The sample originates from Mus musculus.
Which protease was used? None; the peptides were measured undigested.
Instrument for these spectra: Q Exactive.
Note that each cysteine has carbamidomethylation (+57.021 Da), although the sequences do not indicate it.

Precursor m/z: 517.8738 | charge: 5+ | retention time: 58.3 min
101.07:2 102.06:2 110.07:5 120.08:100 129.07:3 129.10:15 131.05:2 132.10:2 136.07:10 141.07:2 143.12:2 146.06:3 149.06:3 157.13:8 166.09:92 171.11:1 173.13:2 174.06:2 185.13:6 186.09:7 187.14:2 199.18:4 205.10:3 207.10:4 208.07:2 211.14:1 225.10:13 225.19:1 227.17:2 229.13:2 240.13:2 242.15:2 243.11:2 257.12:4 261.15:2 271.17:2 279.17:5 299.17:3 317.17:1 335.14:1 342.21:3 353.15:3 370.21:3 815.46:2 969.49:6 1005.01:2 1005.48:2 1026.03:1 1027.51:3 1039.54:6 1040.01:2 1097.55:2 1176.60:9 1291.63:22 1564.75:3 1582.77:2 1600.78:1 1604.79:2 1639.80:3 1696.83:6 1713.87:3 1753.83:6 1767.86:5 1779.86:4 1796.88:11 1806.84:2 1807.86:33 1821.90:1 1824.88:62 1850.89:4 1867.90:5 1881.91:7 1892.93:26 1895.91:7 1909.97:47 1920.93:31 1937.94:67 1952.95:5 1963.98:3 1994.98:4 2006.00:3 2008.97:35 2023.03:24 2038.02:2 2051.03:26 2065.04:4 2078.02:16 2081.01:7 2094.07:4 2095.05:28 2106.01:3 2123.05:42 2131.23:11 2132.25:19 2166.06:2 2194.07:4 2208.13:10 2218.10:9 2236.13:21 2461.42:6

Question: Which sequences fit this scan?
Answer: SHQKRAPSFHDKYGNAILAGGAIF
Est. probability: 0.99
Alternative assignments: none

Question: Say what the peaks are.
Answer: 120.08 imm. F, 166.09 y1, 1824.88 b16, 1807.86 b16-NH3, 1920.93 b17-NH3, 2051.03 b18, 1291.63 b11, 2236.13 b21, 225.10 b2, 1796.88 a16, 136.07 imm. Y, 2208.13 a21, 2218.10 b21-H2O, 1176.60 b10, 157.13 int. AI-CO, 186.09 int. NA, 1039.54 b9, 969.49 b17^2, 185.13 int. AI, 1753.83 b15, 279.17 y2, 110.07 imm. H, 199.18 int. IL-CO, 257.12 int. AGGA, 129.07 int. AG, 299.17 int. NAI, 353.15 b3, 1639.80 b14, 1582.77 b13, 227.17 int. IL, 243.11 int. GNA, 101.07 imm. Q, 242.15 int. LAG, 1026.03 b18^2, 335.14 b3-H2O

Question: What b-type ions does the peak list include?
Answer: b2, b3, b9, b10, b11, b13, b14, b15, b16, b17, b18 and b21.